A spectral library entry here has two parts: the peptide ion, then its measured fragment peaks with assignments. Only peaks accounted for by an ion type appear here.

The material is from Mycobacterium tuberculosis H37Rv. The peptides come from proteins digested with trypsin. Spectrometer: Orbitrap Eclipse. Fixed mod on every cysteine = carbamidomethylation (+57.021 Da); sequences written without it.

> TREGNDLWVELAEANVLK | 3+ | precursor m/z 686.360
{129.10, 384} <y1-H2O>;{130.09, 341} <y1-NH3>;{147.11, 733} <y1>;{157.13, 328} <LA-CO internal>;{159.09, 6469} <W immonium>;{185.13, 483} <LA internal>
{201.09, 389} <AE internal>;{201.12, 916} <DL-CO internal>;{215.14, 633} <EL-CO internal>;{229.12, 1431} <DL internal>;{241.13, 365} <b2-NH3>;{243.13, 393} <EL internal>
{258.16, 1140} <b2>;{260.20, 1050} <y2>;{285.16, 397} <ANV internal>;{286.15, 316} <WV internal>;{315.13, 354} <EAN internal>;{337.15, 464} <b6++>
{359.27, 723} <y3>;{386.16, 301} <AEAN internal>;{414.20, 422} <EANV internal>;{415.20, 548} <DLW internal>;{473.31, 1179} <y4>;{477.72, 419} <b8-H2O++>
{478.22, 542} <b8-NH3++>;{486.73, 2210} <b8++>;{536.26, 984} <b9++>;{544.35, 2458} <y5>;{600.79, 972} <b10++>;{655.38, 338} <y6-H2O>
{657.33, 501} <b11++>;{673.29, 5815} <b6>;{673.39, 2893} <y6>;{692.84, 320} <b12++>;{744.43, 7182} <y7>;{758.38, 419} <a7>
{769.35, 378} <b7-NH3>;{786.38, 9999} <b7>;{857.51, 4475} <y8>;{944.46, 1850} <a8>;{968.54, 831} <y9-H2O>;{972.45, 8046} <b8>
{986.55, 5742} <y9>;{1043.53, 793} <a9>;{1071.52, 1944} <b9>;{1085.62, 2876} <y10>;{1200.56, 3459} <b10>;{1271.71, 496} <y11>
Confidence in the match: 0.99